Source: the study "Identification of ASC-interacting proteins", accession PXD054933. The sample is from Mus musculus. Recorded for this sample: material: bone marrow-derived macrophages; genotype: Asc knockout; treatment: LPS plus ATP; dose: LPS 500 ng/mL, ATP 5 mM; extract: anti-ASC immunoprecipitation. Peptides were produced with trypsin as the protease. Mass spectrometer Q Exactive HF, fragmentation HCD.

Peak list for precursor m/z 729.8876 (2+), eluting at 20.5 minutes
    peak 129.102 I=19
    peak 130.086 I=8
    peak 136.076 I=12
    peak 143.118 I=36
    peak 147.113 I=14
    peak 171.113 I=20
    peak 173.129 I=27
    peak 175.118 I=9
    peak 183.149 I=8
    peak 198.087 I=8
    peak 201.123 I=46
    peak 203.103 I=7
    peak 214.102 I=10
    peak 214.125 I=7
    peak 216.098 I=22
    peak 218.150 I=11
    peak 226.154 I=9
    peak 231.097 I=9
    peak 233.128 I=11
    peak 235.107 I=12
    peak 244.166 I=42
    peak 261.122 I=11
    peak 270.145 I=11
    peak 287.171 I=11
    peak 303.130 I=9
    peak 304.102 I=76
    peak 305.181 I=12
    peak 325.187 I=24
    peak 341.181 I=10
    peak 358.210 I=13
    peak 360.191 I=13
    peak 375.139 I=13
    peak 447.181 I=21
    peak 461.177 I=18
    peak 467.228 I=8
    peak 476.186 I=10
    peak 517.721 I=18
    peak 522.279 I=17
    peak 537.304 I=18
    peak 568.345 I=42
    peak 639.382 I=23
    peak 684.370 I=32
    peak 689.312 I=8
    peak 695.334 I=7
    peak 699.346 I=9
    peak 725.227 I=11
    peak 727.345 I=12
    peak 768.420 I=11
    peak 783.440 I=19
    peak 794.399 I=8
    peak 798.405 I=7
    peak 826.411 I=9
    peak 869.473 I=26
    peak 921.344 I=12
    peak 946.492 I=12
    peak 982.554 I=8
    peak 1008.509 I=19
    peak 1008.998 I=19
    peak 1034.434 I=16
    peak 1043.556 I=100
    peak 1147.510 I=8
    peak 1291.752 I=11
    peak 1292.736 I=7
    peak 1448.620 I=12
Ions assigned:
ion	m/z
y1	147.11
y2	218.15
y5	537.30
y6	684.37
y7	783.44
y9	1043.56
y9++	522.28
b2	201.12
y1-H2O	129.10
y1-NH3	130.09
b3-H2O	270.15
a2	173.13
internal SSQ	303.13
internal PYV	360.19
internal YVFG	467.23
internal PYVFGY	727.35
imm. Y	136.08
Assignment: ISSQPYVFGYVAK - 0.99
Molecular formula: C70H103N15O19 | Cleavages seen: 7 of 12 | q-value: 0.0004 | Source protein: Interferon induced protein with tetratricpeptide repeats 1B like 1 (Ifit1bl1, E9PXF7) | Neutral mass: 1457.761 Da | Order not fixed by the main ion series: I1-S2, S3-Q4, P5-Y6, G9-V11